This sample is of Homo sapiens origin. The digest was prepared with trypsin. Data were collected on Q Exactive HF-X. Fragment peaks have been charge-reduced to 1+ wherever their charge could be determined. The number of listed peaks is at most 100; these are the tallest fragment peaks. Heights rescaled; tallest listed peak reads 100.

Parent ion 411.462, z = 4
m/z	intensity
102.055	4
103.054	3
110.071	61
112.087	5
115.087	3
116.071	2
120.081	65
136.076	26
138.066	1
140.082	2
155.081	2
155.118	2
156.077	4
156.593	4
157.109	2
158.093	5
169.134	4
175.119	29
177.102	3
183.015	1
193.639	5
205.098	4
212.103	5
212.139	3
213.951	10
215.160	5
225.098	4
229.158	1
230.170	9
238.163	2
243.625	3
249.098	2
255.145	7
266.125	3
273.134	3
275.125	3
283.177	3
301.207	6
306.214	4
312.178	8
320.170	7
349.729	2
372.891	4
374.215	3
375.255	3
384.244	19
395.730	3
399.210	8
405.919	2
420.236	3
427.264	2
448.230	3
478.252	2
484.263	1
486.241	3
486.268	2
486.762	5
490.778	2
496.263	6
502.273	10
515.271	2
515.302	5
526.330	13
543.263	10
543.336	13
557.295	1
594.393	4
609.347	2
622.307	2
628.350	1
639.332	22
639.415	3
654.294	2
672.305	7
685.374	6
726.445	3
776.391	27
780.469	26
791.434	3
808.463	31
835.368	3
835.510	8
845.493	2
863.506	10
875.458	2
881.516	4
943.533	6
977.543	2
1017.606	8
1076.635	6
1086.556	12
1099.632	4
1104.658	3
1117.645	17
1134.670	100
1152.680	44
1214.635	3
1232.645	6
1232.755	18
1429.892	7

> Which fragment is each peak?
m/z 175.12: y1 +R
m/z 312.18: y2 +H
m/z 156.59: y2++
m/z 399.21: y3 +S
m/z 486.24: y4 +S
m/z 243.63: y4++
m/z 543.26: y5 +G
m/z 672.31: y6 +E
m/z 835.37: y7 +Y
m/z 808.46: b6
m/z 486.27: b7++ +Y
m/z 157.11: y1-H2O
m/z 158.09: y1-NH3
m/z 654.29: y6-H2O
m/z 791.43: b6-NH3
m/z 395.73: b6-H2O++
m/z 780.47: a6
m/z 102.06: imm(E)
m/z 110.07: imm(H)
m/z 112.09: imm(R-NH3)
m/z 136.08: imm(Y)
m/z 230.17: whole tag

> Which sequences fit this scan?
1. AGK[TMT6plex]GQHYEGSSHR, 99%

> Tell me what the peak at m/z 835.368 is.
The ion y7 accounts for m/z 835.368: the last 7 residues (YEGSSHR), charge 1+.

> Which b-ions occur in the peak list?
b6 and b7.

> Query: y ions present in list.
y1, y2, y3, y4, y5, y6 and y7.

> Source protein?
Cornulin (CRNN, Q9UBG3), residues 126 to 138.